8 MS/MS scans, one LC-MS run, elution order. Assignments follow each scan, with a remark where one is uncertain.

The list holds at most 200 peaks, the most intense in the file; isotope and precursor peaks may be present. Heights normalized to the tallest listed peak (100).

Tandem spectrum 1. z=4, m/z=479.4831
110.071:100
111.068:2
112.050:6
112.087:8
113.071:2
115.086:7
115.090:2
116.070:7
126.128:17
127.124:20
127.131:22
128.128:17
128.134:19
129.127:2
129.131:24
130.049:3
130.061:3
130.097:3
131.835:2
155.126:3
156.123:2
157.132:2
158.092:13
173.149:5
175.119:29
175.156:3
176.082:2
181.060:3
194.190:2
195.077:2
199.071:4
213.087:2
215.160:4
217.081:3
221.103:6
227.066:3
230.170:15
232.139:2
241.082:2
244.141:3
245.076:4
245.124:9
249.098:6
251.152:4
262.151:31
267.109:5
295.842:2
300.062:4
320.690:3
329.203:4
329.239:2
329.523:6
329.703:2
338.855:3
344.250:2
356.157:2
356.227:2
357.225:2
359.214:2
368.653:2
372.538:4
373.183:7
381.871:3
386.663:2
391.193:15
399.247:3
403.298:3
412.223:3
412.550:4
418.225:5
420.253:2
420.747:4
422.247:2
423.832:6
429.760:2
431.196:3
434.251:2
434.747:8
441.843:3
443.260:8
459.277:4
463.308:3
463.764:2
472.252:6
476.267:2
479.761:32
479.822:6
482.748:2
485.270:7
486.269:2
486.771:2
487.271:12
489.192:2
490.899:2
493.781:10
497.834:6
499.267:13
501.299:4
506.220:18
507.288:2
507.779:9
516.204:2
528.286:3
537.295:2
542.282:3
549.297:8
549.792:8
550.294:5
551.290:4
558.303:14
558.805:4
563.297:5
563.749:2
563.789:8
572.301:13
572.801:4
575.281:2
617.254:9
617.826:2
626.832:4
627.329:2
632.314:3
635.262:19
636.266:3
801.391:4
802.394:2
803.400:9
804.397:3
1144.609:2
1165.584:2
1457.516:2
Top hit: (+229.16)-RDRVEEEHEDESR
Certainty: firm, 99%
Other possibilities: none in contention
Chemical formula: C73[13C]4H124N25[15N]O31
Cleavages seen: 10 of 12
Assigned peaks: y1 175.119, y2 262.151, y3 391.193, y4 506.220, y5 635.262, y6++ 386.663, b2 501.299, b2++ 251.152, b3++ 329.203, b5++ 443.260, b5+++ 295.842, b6++ 507.779, b6+++ 338.855, b7++ 572.301, b7+++ 381.871, y1-NH3 158.092, y2-H2O 244.141, y2-NH3 245.124, y3-H2O 373.183, y4-NH3 489.192, y5-H2O 617.254, b3-NH3++ 320.690, b5-H2O++ 434.251, b5-NH3++ 434.747, b6-NH3++ 499.267, b7-H2O++ 563.297, b7-NH3++ 563.789, b8-NH3++ 632.314, int ES-H2O 199.071, int ES 217.081, int ED-H2O 227.066, int ED 245.076, int EH-H2O 249.098, int EH 267.109, Imm-H 110.071, Imm-R-NH3 112.087, whole tag 230.170, reporter 126.128, reporter 127.124, reporter 127.131, reporter 128.128, reporter 128.134, reporter 129.127, reporter 129.131, b3++ isotope 329.703, b7++ isotope 572.801, y5 isotope 636.266

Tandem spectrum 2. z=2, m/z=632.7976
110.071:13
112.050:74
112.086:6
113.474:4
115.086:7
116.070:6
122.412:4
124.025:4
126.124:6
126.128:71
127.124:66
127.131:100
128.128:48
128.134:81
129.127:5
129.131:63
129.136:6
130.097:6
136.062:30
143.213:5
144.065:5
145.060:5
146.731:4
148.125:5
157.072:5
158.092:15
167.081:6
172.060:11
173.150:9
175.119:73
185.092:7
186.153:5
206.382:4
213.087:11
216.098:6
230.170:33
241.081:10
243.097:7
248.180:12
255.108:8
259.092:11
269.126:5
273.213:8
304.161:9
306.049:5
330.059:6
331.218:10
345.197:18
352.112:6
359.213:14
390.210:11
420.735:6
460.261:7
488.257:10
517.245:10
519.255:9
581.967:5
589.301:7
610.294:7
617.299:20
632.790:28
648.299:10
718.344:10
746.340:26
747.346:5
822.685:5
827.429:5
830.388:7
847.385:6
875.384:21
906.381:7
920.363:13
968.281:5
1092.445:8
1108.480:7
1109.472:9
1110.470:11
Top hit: (+229.16)-EEEEETNR
Certainty: firm, 99%
Other possibilities: none in contention
Chemical formula: C47[13C]4H82N13[15N]O23
Cleavages seen: 6 of 7
Assigned peaks: y1 175.119, y3 390.210, y4 519.255, y5 648.299, y7 906.381, b1 359.213, b2 488.257, b3 617.299, b4 746.340, b5 875.384, y1-NH3 158.092, a1 331.218, a2 460.261, a3 589.301, a4 718.344, a5 847.385, Imm-R-NH3 112.086, whole tag 230.170, reporter 126.124, reporter 126.128, reporter 127.124, reporter 127.131, reporter 128.128, reporter 128.134, reporter 129.127, reporter 129.131, reporter 129.136, b4 isotope 747.346

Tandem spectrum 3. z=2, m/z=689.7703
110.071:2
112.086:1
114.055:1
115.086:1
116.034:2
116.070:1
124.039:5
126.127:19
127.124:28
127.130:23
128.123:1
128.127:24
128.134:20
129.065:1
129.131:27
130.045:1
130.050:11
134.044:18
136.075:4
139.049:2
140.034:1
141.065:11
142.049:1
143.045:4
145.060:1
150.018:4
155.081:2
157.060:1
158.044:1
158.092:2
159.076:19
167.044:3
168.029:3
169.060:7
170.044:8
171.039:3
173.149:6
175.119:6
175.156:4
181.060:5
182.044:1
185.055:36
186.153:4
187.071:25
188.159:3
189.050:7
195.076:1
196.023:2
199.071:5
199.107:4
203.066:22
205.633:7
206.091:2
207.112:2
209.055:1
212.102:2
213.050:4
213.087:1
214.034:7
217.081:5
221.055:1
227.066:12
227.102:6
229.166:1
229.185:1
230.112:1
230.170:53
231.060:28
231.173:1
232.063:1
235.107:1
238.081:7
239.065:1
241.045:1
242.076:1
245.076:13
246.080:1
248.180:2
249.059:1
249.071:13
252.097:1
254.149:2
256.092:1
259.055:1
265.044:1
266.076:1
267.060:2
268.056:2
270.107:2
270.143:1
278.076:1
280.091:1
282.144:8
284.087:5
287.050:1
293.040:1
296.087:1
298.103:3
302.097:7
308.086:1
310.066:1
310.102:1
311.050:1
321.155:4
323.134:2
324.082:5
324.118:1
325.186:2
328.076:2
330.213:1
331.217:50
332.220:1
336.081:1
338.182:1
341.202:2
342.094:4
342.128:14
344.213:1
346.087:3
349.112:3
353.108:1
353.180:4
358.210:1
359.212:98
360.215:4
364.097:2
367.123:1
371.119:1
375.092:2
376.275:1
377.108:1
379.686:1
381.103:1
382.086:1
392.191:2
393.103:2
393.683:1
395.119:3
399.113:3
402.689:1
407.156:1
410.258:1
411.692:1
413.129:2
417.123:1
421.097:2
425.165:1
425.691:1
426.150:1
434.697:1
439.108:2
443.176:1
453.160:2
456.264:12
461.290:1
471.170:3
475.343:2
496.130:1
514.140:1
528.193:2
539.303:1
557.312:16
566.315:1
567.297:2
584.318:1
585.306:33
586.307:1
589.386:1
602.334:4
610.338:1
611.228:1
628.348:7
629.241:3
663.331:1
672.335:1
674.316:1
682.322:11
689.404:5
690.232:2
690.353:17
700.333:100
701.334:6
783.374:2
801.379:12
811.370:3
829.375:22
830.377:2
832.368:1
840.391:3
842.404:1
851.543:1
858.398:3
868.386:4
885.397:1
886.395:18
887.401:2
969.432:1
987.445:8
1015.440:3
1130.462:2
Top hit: (+229.16)-EPEDEGEDDD
Certainty: firm, 99%
Other possibilities: none in contention
Chemical formula: C51[13C]4H80N11[15N]O29
Cleavages seen: 9 of 9
Assigned peaks: y1 134.044, y2 249.071, y3 364.097, b1 359.212, b2 456.264, b3 585.306, b4 700.333, b5 829.375, b6 886.395, b7 1015.440, b8 1130.462, y1-H2O 116.034, y2-H2O 231.060, y3-H2O 346.087, b3-H2O 567.297, b4-H2O 682.322, b5-H2O 811.370, b6-H2O 868.386, a1 331.217, a3 557.312, a4 672.335, a5 801.379, a6 858.398, a7 987.445, int EG-CO 159.076, int EG-H2O 169.060, int EG 187.071, int PE-CO 199.107, int ED-CO 217.081, int ED-H2O 227.066, int PE 227.102, int ED 245.076, int DEG-H2O 284.087, int DEG 302.097, int PED-H2O 324.118, int PED 342.128, int GEDD 417.123, int PEDE 471.170, int PEDEG 528.193, whole tag 230.170, reporter 126.127, reporter 127.124, reporter 127.130, reporter 128.123, reporter 128.127, reporter 128.134, reporter 129.131, whole tag isotope 231.173, y2-H2O isotope 232.063, int ED isotope 246.080, a1 isotope 332.220, b1 isotope 360.215, b3 isotope 586.307, b4 isotope 701.334, b5 isotope 830.377, b6 isotope 887.401

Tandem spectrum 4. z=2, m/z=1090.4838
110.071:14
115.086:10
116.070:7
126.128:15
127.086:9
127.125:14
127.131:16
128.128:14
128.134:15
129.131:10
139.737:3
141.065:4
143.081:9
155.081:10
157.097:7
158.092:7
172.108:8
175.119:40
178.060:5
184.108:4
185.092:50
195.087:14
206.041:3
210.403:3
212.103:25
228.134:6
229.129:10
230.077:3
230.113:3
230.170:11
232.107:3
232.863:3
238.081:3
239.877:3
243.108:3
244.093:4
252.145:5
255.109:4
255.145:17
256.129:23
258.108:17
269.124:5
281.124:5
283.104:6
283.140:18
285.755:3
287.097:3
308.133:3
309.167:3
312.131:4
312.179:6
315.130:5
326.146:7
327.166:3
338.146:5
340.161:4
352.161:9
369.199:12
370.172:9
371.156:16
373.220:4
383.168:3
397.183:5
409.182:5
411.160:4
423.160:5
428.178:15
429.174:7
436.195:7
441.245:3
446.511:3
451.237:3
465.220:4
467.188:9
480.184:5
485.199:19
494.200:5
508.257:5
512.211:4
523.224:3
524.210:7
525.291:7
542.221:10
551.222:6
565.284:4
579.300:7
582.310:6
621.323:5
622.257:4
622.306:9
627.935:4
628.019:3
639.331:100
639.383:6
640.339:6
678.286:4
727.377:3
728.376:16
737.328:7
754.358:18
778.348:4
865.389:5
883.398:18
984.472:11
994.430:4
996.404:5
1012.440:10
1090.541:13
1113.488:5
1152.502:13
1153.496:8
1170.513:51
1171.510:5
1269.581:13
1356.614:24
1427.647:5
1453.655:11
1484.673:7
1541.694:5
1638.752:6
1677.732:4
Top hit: (+42.01)-AAADGGGPGGASVGTEEDGGGVGHR
Certainty: firm, 99%
Other possibilities: none in contention
Chemical formula: C86H134N30O37
Cleavages seen: 22 of 24
Assigned peaks: y1 175.119, y2 312.179, y3 369.199, y5 525.291, y6 582.310, y7 639.331, y8 754.358, y9 883.398, y10 1012.440, y11 1113.488, y12 1170.513, y13 1269.581, y14 1356.614, y15 1427.647, y16 1484.673, y17 1541.694, y18 1638.752, b2 185.092, b3 256.129, b4 371.156, b5 428.178, b6 485.199, b7 542.221, y1-NH3 158.092, y4-NH3 451.237, y5-NH3 508.257, y6-NH3 565.284, y7-NH3 622.306, y8-NH3 737.328, y9-H2O 865.389, y10-H2O 994.430, y12-H2O 1152.502, b6-H2O 467.188, b7-H2O 524.210, b9-H2O 678.286, a2 157.097, a3 228.134, int AA-CO 115.086, int GP-CO 127.086, int AA 143.081, int GP 155.081, int GH 195.087, int GGP 212.103, int DGG 230.077, int ADG 244.093, int AAD 258.108, int GGGP 269.124, int PGGA 283.140, int DGGG 287.097, int AADG 315.130, int PGGAS 370.172, Imm-H 110.071, reporter 126.128, reporter 127.125, reporter 127.131, reporter 128.128, reporter 128.134, reporter 129.131, y7 isotope 640.339, y12-H2O isotope 1153.496, y12 isotope 1171.510

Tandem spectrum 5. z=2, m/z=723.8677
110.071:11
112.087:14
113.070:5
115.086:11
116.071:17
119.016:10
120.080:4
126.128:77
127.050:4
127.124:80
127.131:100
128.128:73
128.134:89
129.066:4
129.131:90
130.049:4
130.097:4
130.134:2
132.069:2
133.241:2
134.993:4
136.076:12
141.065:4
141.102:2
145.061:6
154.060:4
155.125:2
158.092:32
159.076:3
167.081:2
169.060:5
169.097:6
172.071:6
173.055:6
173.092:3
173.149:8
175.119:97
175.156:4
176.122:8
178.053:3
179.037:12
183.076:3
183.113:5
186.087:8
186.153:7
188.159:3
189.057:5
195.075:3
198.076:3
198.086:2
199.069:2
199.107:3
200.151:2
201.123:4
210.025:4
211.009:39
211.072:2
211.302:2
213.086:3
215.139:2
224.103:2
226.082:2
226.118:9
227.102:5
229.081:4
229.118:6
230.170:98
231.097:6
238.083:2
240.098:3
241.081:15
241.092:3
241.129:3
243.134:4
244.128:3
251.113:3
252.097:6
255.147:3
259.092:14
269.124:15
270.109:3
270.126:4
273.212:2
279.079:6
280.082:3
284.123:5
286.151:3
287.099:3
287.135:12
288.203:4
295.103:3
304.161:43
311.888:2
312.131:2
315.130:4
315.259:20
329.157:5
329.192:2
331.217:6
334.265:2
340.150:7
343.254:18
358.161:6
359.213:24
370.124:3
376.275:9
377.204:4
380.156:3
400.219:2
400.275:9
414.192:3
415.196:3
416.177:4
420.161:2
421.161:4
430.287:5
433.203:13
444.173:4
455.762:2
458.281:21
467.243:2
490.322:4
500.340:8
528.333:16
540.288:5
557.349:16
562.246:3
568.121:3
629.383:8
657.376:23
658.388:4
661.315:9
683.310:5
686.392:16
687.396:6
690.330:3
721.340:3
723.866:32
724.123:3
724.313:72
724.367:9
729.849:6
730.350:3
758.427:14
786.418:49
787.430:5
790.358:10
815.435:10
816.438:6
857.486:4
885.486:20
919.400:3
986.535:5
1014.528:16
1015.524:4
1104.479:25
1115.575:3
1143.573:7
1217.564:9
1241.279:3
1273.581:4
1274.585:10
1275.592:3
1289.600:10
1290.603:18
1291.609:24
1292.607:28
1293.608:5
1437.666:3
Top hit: (+229.16)-LGQEEVEEER
Certainty: firm, 99%
Other possibilities: none in contention
Chemical formula: C57[13C]4H100N15[15N]O24
Cleavages seen: 9 of 9
Assigned peaks: y1 175.119, y2 304.161, y3 433.203, y4 562.246, y5 661.315, y6 790.358, y7 919.400, y9 1104.479, b1 343.254, b2 400.275, b3 528.333, b4 657.376, b5 786.418, b6 885.486, b7 1014.528, b8 1143.573, y1-NH3 158.092, y2-H2O 286.151, y2-NH3 287.135, y3-H2O 415.196, y3-NH3 416.177, a1 315.259, a3 500.340, a4 629.383, a5 758.427, a6 857.486, a7 986.535, a8 1115.575, p++ 723.866, int GQE 315.130, int EEV-H2O 340.150, int EEV 358.161, int GQEE 444.173, Imm-R-NH3 112.087, whole tag 230.170, reporter 126.128, reporter 127.124, reporter 127.131, reporter 128.128, reporter 128.134, reporter 129.131, reporter 130.134, y1 isotope 176.122, p++ isotope 724.367, b7 isotope 1015.524

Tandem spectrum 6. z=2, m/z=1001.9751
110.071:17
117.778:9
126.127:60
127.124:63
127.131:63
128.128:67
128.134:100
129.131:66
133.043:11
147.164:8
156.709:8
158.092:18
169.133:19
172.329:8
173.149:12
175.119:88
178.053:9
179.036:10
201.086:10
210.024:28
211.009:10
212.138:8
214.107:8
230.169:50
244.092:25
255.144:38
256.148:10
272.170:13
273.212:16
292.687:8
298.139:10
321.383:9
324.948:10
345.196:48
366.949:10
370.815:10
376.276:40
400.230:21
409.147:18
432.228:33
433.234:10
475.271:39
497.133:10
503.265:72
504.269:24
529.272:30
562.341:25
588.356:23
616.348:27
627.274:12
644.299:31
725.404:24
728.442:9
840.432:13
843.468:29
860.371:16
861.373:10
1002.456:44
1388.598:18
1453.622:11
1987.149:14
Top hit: (+229.16)-DSAIPVESDTDDEGAPR
Certainty: firm, 99%
Other possibilities: none in contention
Chemical formula: C79[13C]4H132N21[15N]O35
Cleavages seen: 10 of 16
Assigned peaks: y1 175.119, y2 272.170, y4 400.230, y5 529.272, y6 644.299, y8 860.371, b1 345.196, b2 432.228, b3 503.265, b4 616.348, y1-NH3 158.092, y2-NH3 255.144, y6-NH3 627.274, a3 475.271, a4 588.356, whole tag 230.169, reporter 126.127, reporter 127.124, reporter 127.131, reporter 128.128, reporter 128.134, reporter 129.131, y2-NH3 isotope 256.148, b2 isotope 433.234, b3 isotope 504.269, y8 isotope 861.373

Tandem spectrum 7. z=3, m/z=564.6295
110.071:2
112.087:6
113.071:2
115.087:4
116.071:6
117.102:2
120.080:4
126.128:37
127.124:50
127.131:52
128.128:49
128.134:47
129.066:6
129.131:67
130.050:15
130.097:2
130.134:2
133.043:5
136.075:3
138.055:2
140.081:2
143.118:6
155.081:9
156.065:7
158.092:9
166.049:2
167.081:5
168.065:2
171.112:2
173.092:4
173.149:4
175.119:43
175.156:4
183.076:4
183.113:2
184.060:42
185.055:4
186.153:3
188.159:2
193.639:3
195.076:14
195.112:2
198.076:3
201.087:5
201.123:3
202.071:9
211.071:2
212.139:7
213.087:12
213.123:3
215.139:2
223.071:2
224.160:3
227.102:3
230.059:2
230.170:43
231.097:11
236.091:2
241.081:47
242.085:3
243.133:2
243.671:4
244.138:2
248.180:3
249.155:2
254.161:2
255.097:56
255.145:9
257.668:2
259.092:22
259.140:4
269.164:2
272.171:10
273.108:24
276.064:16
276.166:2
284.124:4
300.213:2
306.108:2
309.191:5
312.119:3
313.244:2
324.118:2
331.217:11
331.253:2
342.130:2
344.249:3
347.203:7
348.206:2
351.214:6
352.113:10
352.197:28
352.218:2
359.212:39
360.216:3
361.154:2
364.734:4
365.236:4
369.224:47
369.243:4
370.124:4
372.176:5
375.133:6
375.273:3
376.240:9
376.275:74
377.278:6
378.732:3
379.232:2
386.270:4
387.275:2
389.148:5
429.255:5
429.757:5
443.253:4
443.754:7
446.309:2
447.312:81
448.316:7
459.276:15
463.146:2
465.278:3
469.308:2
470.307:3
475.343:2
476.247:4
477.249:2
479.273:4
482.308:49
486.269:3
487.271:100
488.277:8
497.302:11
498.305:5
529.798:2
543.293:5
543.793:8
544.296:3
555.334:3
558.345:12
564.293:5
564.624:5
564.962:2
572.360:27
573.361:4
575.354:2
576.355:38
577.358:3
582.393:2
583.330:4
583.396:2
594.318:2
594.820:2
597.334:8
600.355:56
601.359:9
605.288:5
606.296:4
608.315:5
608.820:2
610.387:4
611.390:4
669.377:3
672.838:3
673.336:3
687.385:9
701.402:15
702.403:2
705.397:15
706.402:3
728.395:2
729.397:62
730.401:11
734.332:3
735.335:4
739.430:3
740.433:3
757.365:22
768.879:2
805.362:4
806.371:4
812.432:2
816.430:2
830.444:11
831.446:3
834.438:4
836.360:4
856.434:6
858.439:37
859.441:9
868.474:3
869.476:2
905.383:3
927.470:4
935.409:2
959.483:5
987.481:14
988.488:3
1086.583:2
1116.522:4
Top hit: (+229.16)-EQLEEEEEAK(+229.16)
Certainty: firm, 99%
Other possibilities: none in contention
Chemical formula: C66[13C]8H120N14[15N]2O28
Cleavages seen: 9 of 9
Assigned peaks: y1 376.275, y2 447.312, y2++ 224.160, y3 576.355, y4 705.397, y5 834.438, b1 359.212, b2 487.271, b3 600.355, b4 729.397, b5 858.439, b6 987.481, b7 1116.522, y3-H2O 558.345, y4-H2O 687.385, y5-H2O 816.430, b3-NH3 583.330, a1 331.217, a2 459.276, a3 572.360, a4 701.402, a5 830.444, a6 959.483, p+++ 564.624, int EA-CO 173.092, int EA-H2O 183.076, int EA 201.087, int LE-CO 215.139, int EE-CO 231.097, int EE-H2O 241.081, int LE 243.133, int EE 259.092, int LEE 372.176, whole tag 230.170, reporter 126.128, reporter 127.124, reporter 127.131, reporter 128.128, reporter 128.134, reporter 129.131, reporter 130.134, int EE-H2O isotope 242.085, b1 isotope 360.216, y1 isotope 377.278, y2 isotope 448.316, b2 isotope 488.277, p+++ isotope 564.962, a3 isotope 573.361, y3 isotope 577.358, b3 isotope 601.359, a4 isotope 702.403, y4 isotope 706.402, b4 isotope 730.401, a5 isotope 831.446, b5 isotope 859.441, b6 isotope 988.488

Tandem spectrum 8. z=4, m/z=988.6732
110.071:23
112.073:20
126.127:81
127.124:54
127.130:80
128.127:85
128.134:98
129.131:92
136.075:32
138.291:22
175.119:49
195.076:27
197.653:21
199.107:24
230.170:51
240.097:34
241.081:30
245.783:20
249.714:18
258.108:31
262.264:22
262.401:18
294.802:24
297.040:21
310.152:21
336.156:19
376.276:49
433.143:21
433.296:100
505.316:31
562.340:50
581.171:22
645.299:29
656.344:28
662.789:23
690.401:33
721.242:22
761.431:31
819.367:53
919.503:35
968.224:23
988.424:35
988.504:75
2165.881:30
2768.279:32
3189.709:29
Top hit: (+229.16)-EGGGDSSASS(+79.97)PTEEEQEQGEIGAC(+57.02)SDEGTAQEGK(+229.16)
Certainty: speculative, 35%
Other possibilities: (+229.16)-EGGGDSSAS(+79.97)SPTEEEQEQGEIGAC(+57.02)SDEGTAQEGK(+229.16) - speculative, 15%; anything else - tentative, 50%
Assigned peaks, assuming the first: y1 376.276, y2 433.296, y3 562.340, y4 690.401, y5 761.431, y7 919.503, b5 645.299, b7 819.367, whole tag 230.170, reporter 126.127, reporter 127.124, reporter 127.130, reporter 128.127, reporter 128.134, reporter 129.131

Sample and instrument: The sample was sourced from Homo sapiens. Experimental condition: strain: KKU-055; material: biliary tract cancer cells; extract: whole proteome. Digestion: trypsin. Data acquired on Q Exactive.